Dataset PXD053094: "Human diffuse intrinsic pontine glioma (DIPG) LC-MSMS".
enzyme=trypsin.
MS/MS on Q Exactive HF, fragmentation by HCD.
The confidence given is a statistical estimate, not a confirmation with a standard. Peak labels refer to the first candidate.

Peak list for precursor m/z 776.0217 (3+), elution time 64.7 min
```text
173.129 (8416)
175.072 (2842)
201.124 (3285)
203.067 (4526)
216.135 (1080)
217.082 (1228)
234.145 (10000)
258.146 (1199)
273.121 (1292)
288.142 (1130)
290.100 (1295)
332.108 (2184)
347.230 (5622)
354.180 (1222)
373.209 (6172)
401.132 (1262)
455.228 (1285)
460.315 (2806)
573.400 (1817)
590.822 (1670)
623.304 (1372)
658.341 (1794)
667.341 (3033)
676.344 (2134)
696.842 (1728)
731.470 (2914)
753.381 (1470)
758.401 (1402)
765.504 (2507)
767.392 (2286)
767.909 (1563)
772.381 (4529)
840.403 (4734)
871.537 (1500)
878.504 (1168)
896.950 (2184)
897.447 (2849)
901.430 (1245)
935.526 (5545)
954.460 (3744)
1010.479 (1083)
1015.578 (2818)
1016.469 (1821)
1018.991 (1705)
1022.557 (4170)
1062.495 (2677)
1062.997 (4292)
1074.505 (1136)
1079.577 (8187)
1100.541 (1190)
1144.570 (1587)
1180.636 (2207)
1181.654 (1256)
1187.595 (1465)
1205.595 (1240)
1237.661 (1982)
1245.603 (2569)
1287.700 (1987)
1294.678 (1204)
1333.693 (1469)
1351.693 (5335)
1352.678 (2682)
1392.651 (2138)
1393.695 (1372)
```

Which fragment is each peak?
y3 +PEK = 373.21 | y7 = 772.38 | y8 +E = 901.43 | y9 +D = 1016.47 | y11 +TK = 1245.60 | y11^2 = 623.30 | y12 +F = 1392.65 | y12^2 = 696.84 | y13^2 +L = 753.38 | y14^2 +C(pam) = 840.40 | y15^2 +I = 896.95 | y16^2 +D = 954.46 | y17^2 +E = 1018.99 | y18^2 +S = 1062.50 | b2 +SD = 203.07 | b3 +S = 290.10 | y2-H2O = 258.15 | y17-NH3^2 = 1010.48 | b4-H2O = 401.13 | a2 = 175.07 | internal DSE = 332.11 | y15^2 13C = 897.45 | y18^2 13C = 1063.00

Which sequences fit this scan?
SDSEDIC(pam)LFTKDEPNSTPEK (highly likely)

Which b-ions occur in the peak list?
b2 and b3.

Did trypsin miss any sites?
Total missed: 1 (after K11).

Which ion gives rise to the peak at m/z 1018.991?
m/z 1018.991 is assigned as y17^2, that is, the last 17 residues (EDICLFTKDEPNSTPEK), charge 2+.

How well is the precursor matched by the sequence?
The calculated m/z comes out at 776.0179, for an error of +4.9 ppm.